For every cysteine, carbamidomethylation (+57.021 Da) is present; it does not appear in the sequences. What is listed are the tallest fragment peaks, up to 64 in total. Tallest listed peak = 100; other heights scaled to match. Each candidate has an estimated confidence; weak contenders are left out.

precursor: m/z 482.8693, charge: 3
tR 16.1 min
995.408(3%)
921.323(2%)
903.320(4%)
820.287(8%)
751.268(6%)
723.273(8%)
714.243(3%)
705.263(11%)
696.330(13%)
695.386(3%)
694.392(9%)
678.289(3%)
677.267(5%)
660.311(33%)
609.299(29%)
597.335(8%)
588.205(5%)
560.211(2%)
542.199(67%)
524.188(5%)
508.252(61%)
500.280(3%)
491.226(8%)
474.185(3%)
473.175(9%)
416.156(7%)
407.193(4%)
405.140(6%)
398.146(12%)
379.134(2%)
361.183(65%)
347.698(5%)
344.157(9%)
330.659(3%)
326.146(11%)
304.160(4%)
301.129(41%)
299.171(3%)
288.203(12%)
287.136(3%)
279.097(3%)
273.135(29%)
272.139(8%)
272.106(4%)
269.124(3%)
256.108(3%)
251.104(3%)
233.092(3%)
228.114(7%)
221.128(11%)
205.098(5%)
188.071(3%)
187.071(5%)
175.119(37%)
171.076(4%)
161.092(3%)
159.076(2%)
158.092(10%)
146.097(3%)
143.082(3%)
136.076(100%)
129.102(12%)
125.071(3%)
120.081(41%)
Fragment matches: 175.12: y1; 304.16: y2; 361.18: y3; 508.25: y4; 609.30: y5; 696.33: y6; 301.13: b2; 416.16: b3; 473.18: b4; 588.21: b5; 751.27: b6; 158.09: y1-NH3; 287.14: y2-NH3; 344.16: y3-NH3; 491.23: y4-NH3; 398.15: b3-H2O; 820.29: b7-H2O; 273.14: a2; 560.21: a5; 723.27: a6; 159.08: internal GE-CO; 187.07: internal GE; 205.10: internal FG; 233.09: internal YS-H2O; 251.10: internal YS; 279.10: internal YD; 120.08: immonium F; 136.08: immonium Y
Hits:
* HYDGS[Formyl]YSTFGER, probability 0.40
* HYDGSYS[Formyl]TFGER, probability 0.40
The site of the modification is ambiguous.
Observed mass: 1445.586 Da

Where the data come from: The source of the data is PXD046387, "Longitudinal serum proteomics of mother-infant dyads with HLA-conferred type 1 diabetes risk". The specimen is from Homo sapiens. Recorded for this sample: material: serum; clinical group: HLA-conferred type 1 diabetes risk. The protease used was trypsin. Mass spectrometer: Q Exactive HF. Fragmentation method: HCD.